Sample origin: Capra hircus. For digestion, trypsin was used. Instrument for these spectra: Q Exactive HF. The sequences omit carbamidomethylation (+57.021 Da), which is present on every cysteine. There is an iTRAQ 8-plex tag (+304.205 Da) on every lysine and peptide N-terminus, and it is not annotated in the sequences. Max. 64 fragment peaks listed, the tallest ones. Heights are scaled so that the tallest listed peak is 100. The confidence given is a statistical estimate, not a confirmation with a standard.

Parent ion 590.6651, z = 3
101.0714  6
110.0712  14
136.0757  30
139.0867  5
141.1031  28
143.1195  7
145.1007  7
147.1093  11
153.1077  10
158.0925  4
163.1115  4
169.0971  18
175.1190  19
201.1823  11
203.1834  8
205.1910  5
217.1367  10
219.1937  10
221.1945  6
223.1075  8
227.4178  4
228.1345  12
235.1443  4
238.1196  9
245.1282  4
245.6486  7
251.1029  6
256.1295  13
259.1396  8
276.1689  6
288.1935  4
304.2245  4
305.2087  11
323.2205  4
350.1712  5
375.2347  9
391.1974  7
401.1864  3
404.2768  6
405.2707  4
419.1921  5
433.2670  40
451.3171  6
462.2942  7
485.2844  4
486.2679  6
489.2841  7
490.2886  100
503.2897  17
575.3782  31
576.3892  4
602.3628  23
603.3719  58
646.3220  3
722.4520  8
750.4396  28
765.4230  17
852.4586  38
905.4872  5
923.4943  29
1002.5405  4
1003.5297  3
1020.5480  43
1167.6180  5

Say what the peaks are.
y1 +R (175.1190), y2 +T (276.1689), y3 +V (375.2347), y4 +Q (503.2897), y5 +V (602.3628), y6 +Y (765.4230), y7 +S (852.4586), y8 +A (923.4943), y9 +P (1020.5480), y10 +F (1167.6180), b1 +Q (433.2670), b2 +G (490.2886), b3 +I (603.3719), b4 +F (750.4396), y1-NH3 (158.0925), y2-NH3 (259.1396), y4-H2O (485.2844), y4-NH3 (486.2679), y8-H2O (905.4872), y9-H2O (1002.5405), y9-NH3 (1003.5297), a1 (405.2707), a2 (462.2942), a3 (575.3782), a4 (722.4520), int(PA-CO) (141.1031), int(PA) (169.0971), int(SY-CO) (223.1075), int(VQ) (228.1345), int(PAS-H2O) (238.1196), int(FP) (245.1282), int(SY) (251.1029), int(PAS) (256.1295), int(SYV) (350.1712), int(YVQ) (391.1974), int(PASY) (419.1921), int(PASYVQ) (646.3220), Q immonium (101.0714), Y immonium (136.0757)

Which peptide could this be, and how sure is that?
QGIFPASYVQVTR (confident, 99%)

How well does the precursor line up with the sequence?
Compared with the calculated m/z (590.6666), the error amounts to -2.5 ppm.

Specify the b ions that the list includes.
b1, b2, b3 and b4.

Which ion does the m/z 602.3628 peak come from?
m/z 602.3628 is assigned as y5, that is, the last 5 residues (VQVTR), charge 1+.